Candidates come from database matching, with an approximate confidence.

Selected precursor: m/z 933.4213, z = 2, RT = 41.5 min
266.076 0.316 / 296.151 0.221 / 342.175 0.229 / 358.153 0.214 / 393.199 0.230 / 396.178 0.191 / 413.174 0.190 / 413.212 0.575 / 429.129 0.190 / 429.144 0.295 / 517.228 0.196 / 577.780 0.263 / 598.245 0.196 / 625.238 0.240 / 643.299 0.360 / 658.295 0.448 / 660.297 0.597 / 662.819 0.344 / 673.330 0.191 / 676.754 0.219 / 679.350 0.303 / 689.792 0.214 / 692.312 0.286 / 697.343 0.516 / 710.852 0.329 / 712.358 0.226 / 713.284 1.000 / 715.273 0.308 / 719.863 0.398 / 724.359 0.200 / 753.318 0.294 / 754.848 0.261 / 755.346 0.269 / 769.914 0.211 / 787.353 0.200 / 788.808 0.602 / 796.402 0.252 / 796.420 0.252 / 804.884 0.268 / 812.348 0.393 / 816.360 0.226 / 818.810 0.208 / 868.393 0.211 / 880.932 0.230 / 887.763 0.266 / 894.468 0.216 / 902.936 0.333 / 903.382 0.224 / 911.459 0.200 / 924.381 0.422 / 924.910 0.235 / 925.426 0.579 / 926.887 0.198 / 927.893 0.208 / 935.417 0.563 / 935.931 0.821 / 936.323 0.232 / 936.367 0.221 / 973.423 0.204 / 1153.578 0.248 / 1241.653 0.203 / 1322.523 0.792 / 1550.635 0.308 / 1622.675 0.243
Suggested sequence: EEVPNKDELVGNLYSC(cam)
Assignment confidence: more likely than not, 75%
Next best: anything else (less likely, 25%)
Neutral mass: 1864.828 Da
Peak annotations: 266.076 (y2); 358.153 (b3); 429.144 (y3); 662.819 (b12^2); 679.350 (b6-18); 697.343 (b6); 710.852 (b13-17^2); 713.284 (y6); 754.848 (y13^2); 755.346 (y13^2 iso1); 812.348 (y7); 924.381 (b8-17); 924.910 (parent-17^2); 925.426 (y8); 1153.578 (b10)

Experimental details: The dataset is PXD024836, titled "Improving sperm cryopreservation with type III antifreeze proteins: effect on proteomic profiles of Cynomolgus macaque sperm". Conditions of this sample: organism: Macaca fascicularis; material: sperm. The proteins had been digested by trypsin. Acquisition instrument: timsTOF Pro.